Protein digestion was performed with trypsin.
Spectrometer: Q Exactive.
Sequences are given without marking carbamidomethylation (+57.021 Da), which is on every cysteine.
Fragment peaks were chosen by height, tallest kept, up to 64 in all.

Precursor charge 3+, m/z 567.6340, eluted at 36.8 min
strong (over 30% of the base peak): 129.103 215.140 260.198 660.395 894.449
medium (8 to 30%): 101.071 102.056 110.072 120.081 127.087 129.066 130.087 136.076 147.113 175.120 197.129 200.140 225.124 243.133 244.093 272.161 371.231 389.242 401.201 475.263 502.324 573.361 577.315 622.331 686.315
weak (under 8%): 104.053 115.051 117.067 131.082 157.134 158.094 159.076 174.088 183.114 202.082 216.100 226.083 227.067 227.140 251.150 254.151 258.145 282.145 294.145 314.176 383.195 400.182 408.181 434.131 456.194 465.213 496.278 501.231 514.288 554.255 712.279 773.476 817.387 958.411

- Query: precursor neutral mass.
  1699.880 Da, i.e. (m/z − 1.00728) × 3.

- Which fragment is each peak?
  147.113 y1 +K | 260.198 y2 +L | 389.242 y3 +E | 502.324 y4 +L | 573.361 y5 +A | 660.395 y6 +S | 773.476 y7 +I | 200.140 b2 +AK | 686.315 b6 | 129.103 y1-H2O | 130.087 y1-NH3 | 371.231 y3-H2O | 183.114 b2-NH3 | 554.255 b5-H2O | 456.194 b8-NH3++ | 254.151 ISA-H2O internal | 272.161 ISA internal | 501.231 KNEE internal | 101.071 Q immonium | 102.056 E immonium

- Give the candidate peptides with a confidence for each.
  AKNEENNQISALELK 99%

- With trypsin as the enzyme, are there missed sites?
  1: after K2.

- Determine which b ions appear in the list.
  b2 and b6.

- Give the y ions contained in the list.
  y1, y2, y3, y4, y5, y6 and y7.